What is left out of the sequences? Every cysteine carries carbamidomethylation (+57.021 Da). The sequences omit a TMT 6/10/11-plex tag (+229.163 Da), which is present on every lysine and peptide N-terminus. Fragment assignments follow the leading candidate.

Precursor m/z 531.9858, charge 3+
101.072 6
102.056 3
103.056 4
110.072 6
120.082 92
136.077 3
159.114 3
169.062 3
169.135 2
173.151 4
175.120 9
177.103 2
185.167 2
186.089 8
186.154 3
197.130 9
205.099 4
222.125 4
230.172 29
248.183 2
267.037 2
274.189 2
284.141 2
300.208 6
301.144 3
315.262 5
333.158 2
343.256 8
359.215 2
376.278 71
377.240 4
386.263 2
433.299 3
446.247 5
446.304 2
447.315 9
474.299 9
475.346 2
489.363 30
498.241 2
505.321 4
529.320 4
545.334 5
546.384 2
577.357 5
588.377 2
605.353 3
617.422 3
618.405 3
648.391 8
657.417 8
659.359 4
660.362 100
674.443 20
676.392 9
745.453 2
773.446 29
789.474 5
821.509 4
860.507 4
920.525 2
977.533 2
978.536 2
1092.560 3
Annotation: 376.278 (y1+ +K) | 489.363 (y2+ +I) | 617.422 (y3+ +Q) | 674.443 (y4+ +G) | 821.509 (y5+ +F) | 343.256 (b1+ +L) | 474.299 (b2+ +M) | 545.334 (b3+ +A) | 660.362 (b4+ +D) | 773.446 (b5+ +I) | 977.533 (b7+ +FG) | 657.417 (y4-NH3+) | 315.262 (a1+) | 446.304 (a2+) | 745.453 (a5+) | 177.103 (internal FG-CO) | 186.089 (internal GQ) | 205.099 (internal FG) | 333.158 (internal FGQ) | 101.072 (imm Q) | 120.082 (imm F) | 230.172 (tag ion) | 978.536 (b7+ iso1)
Peptide call: LMADIFGQIK
Probability correct: 99%
Chemical formula: C68[13C]8H126N14[15N]2O18S; Precursor mass error: -0.6 ppm; Matched intensity: 74%; Source protein: C-terminal processing peptidase-3, periplasmic (ctp, Q0KET9); Residues whose order the peaks leave open: none

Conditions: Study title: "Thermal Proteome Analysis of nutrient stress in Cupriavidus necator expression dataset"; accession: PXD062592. The specimen is from Cupriavidus necator H16. Sample conditions: strain: H16; material: cells. Protease used: trypsin. Data acquired on Q Exactive. Where isotope peaks gave a fragment's charge, it was converted to its singly charged m/z.